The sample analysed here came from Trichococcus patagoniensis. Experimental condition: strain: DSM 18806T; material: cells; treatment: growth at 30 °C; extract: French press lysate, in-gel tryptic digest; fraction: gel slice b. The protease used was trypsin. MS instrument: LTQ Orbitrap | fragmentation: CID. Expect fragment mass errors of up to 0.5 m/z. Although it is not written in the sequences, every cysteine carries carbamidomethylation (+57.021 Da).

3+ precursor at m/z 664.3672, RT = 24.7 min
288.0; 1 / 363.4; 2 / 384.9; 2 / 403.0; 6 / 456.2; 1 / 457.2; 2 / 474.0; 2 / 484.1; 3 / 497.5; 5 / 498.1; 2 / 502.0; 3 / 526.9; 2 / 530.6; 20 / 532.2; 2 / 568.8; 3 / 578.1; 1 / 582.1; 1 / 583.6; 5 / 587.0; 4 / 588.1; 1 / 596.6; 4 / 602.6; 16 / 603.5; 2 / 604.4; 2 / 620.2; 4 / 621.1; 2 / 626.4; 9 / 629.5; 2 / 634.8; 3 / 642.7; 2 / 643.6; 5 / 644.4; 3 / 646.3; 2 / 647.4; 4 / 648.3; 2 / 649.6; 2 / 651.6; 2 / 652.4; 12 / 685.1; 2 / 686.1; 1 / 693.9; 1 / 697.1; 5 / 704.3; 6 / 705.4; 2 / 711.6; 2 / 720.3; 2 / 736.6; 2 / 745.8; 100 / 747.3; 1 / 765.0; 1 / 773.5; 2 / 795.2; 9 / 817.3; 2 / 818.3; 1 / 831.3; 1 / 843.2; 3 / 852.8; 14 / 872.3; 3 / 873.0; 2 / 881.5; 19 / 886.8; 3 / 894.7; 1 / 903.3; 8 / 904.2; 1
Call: DATDVPVKITPERPLPSR
Match probability: 99%
Next best: none found
Modified residues: none | Formula: C87H147N25O28 | Theoretical neutral mass: 1990.0847 Da | Error: -2.5 ppm | Explained intensity: 54% | Backbone bonds with an ion: 5 of 17 | Protein: DEAD-box ATP-dependent RNA helicase CshA (cshA, A0A2T5IF61) | Location: 424-441 | Taxon: Trichococcus patagoniensis | Measured neutral mass: 1990.080 Da | Residues whose order the peaks leave open: D1-A2, P6-V7, K8-R18
What each peak is: 647.4 y_11++; 745.8 y_13++ +PV; 795.2 y_14++ +V; 530.6 y_14+++; 852.8 y_15++ +D; 903.3 y_16++ +T; 602.6 y_16+++; 403.0 b_4; 502.0 b_5 +V; 384.9 b_4-H2O; 484.1 b_5-H2O